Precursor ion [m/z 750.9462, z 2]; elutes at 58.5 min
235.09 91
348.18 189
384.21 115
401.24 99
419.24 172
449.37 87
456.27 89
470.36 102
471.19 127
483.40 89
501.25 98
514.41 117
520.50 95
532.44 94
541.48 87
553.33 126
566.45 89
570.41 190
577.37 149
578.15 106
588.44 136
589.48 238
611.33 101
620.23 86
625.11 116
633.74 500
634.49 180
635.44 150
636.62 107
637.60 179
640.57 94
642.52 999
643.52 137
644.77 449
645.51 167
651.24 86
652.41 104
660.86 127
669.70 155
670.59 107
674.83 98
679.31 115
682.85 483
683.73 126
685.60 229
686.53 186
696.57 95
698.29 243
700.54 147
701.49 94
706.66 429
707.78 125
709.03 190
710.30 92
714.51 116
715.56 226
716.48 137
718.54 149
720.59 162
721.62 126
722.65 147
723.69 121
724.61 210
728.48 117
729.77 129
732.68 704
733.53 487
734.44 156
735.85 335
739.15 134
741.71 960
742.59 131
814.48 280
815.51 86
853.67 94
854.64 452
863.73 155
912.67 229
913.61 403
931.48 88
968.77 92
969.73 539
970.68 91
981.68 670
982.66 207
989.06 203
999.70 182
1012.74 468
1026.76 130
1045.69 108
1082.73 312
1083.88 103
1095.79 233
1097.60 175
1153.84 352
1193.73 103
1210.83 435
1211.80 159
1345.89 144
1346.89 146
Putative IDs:
1) SFLALDK[Label:13C(6)15N(2)]ENAIK[Label:13C(6)15N(2)]K[Label:13C(6)15N(2)] [near certain]
Mods: a heavy SILAC label on K7, a heavy SILAC label on K12 and a heavy SILAC label on K13; Formula: C49[13C]18H113N11[15N]6O20; Theoretical neutral mass: 1499.8774 Da; Precursor error: +0.3 ppm; Explained intensity: 26%; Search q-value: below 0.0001; Source protein: Glutamyl-tRNA(Gln) amidotransferase subunit A (gatA, A6QIC8)
Ion assignments:
  235.09 b2
  348.18 b3
  514.41 b5-H2O
  532.44 b5
  589.48 y5
  700.54 y6-H2O
  718.54 y6
  741.71 prec-H2O++
  854.64 y7
  912.67 b8
  969.73 y8
  970.68 y8 iso1
  1026.76 b9
  1082.73 y9
  1083.88 y9 iso1
  1097.60 b10
  1153.84 y10
  1193.73 b11-NH3
  1210.83 b11
  1211.80 b11 iso1
  1346.89 b12

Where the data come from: The sample comes from Staphylococcus aureus subsp. aureus str. Newman. Protein digestion was performed with trypsin. The method of fragmentation was CID. MS2 resolution: low (0.5 m/z tolerance).